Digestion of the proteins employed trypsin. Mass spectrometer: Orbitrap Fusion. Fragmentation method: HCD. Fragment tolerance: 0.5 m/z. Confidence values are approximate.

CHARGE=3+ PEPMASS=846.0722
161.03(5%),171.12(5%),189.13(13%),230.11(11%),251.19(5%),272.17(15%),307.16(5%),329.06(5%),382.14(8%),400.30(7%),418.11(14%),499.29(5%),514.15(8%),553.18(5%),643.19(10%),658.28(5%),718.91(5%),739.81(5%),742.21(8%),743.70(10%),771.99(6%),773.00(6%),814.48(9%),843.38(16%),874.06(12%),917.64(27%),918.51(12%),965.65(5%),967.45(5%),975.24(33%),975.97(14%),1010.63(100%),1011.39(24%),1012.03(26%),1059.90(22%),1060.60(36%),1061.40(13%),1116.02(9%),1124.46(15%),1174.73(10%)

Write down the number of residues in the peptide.
It has 23 residues.

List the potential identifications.
1) STTQVADSGYQRGENVTVENQPR (confidence 0.99)

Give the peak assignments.
m/z 272.17: y2
m/z 400.30: y3
m/z 514.15: y4
m/z 643.19: y5
m/z 742.21: y6
m/z 843.38: y7
m/z 874.06: y15^2
m/z 917.64: y16^2
m/z 975.24: y17^2
m/z 1010.63: y18^2
m/z 1174.73: y21^2
m/z 189.13: b2
m/z 418.11: b4
m/z 1012.03: b19^2
m/z 382.14: y3-H2O
m/z 171.12: b2-H2O
m/z 499.29: b5-H2O
m/z 161.03: a2
m/z 1059.90: y19^2 or b20-H2O^2

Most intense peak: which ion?
What appears at m/z 1010.63 is y18^2, namely the last 18 residues (ADSGYQRGENVTVENQPR), charge 2+.

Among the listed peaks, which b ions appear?
b2, b4 and b19.